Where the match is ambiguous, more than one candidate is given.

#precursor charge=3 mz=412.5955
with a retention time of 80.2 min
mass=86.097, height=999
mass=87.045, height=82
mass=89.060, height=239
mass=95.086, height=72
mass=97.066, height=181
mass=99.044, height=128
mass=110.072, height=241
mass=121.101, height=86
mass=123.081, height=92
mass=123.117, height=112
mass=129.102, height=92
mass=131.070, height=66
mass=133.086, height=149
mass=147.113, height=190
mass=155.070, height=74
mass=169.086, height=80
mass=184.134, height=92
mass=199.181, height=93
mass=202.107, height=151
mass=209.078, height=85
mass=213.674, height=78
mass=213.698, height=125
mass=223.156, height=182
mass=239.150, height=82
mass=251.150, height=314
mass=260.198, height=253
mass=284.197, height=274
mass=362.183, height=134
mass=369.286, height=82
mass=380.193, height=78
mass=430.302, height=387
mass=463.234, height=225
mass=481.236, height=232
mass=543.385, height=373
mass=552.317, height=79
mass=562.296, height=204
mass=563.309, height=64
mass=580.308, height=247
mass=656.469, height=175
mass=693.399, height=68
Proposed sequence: HLETVILGLLK - 99%
Modified residues: none
Chemical formula: C58H102N14O15
Bond coverage: 8 of 10
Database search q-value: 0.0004
Assignments:
imm(L/I)	86.097
y4	430.302
y5	543.385
b2	251.150
int(ILG)	284.197
y2	260.198
b5	580.308
imm(H)	110.072
b4	481.236
b4-H2O	463.234
b5-H2O	562.296
y1	147.113
a2	223.156
y6	656.469
b3-H2O	362.183
y1-H2O	129.102
a5	552.317
b3	380.193
b6	693.399

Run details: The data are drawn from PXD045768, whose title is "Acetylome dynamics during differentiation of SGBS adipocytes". The biological source of the sample is Homo sapiens. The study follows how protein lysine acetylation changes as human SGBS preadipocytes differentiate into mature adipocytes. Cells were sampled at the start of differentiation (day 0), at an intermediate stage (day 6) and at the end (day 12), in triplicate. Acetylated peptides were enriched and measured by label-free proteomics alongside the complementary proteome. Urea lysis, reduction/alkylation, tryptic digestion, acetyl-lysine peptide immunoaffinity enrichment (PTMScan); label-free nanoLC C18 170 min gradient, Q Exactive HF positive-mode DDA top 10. The sample: strain: SGBS; material: differentiating adipocytes (cells); treatment: adipogenic differentiation; extract: acetyl-lysine immunoaffinity enriched peptides. Protein cleavage by trypsin. The data come from Q Exactive HF.